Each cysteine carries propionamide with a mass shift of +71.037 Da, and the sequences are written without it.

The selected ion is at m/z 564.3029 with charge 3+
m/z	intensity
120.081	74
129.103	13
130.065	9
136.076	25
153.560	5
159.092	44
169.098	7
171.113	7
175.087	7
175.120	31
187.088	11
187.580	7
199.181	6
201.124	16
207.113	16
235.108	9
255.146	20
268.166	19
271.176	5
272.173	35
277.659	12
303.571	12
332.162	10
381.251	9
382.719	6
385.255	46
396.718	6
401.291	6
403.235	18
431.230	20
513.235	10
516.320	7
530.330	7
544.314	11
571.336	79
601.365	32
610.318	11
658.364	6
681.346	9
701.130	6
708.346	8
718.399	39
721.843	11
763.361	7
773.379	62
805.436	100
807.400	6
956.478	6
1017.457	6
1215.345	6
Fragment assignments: 175.120 y1; 272.173 y2; 385.255 y3; 571.336 y4; 718.399 y5; 805.436 y6; 332.162 b3; 431.230 b4; 544.314 b5; 658.364 b6; 773.379 b7; 255.146 y2-17; 277.659 y4-17^2; 956.478 b9-17; 403.235 a4; 516.320 a5; 169.098 internal PA; 171.113 internal AV; 201.124 internal IS; 207.113 internal SF-28; 235.108 internal SF; 268.166 internal PAV; 381.251 internal PAVI; 610.318 internal PAVIND; 120.081 immonium F; 136.076 immonium Y; 159.092 immonium W
Matches:
1) YPAVINDISFWLPR: 0.99
Chemical formula: C82H119N19O20
Theoretical neutral mass: 1689.8879 Da
Precursor error: -0.6 ppm
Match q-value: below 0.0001
Protein match: Phenylalanine--tRNA ligase, mitochondrial (FARS2, Q08D87)
Position in protein: 355-368
Residues the ladder does not order: Y1-A3

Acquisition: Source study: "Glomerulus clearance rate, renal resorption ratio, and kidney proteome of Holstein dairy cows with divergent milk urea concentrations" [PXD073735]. organism=Bos taurus. The sample: strain: German Holstein; material: kidney cortex and medulla; medium: total mixed ration, 15% crude protein. The digesting enzyme was trypsin. Instrument used: Q Exactive HF.